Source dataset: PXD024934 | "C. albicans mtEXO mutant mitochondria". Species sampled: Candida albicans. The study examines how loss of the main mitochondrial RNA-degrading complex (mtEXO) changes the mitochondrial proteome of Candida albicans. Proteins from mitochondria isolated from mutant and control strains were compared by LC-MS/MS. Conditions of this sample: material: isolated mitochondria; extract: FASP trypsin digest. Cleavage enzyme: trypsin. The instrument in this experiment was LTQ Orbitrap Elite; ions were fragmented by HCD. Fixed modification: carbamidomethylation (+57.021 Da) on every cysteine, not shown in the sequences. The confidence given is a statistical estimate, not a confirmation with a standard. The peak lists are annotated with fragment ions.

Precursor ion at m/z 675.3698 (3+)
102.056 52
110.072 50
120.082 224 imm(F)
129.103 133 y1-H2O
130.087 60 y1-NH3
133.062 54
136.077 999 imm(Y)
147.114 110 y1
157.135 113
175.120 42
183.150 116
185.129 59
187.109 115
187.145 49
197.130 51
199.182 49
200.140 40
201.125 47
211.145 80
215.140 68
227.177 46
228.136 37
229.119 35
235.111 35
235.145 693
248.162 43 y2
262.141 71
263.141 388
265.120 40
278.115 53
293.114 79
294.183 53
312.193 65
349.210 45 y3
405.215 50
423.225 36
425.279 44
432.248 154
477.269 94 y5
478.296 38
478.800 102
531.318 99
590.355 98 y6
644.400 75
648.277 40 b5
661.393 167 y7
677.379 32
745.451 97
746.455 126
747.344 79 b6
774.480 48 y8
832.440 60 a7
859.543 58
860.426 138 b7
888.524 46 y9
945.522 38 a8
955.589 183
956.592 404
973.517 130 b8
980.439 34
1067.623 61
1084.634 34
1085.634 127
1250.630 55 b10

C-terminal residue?
Lysine [K].

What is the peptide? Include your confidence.
FNDRDVILYNIALGATTK
Confidence in the match: 99%
Runners-up: none found
Likely also present: VYEPLTLVGLDK, 2+, precursor 673.89. Ions: 262.14 is y2; 263.14 is b2; 432.25 is y4; 531.32 is y5; 644.40 is y6; 745.45 is y7; 955.59 is y9; 1084.63 is y10; 1085.63 is b10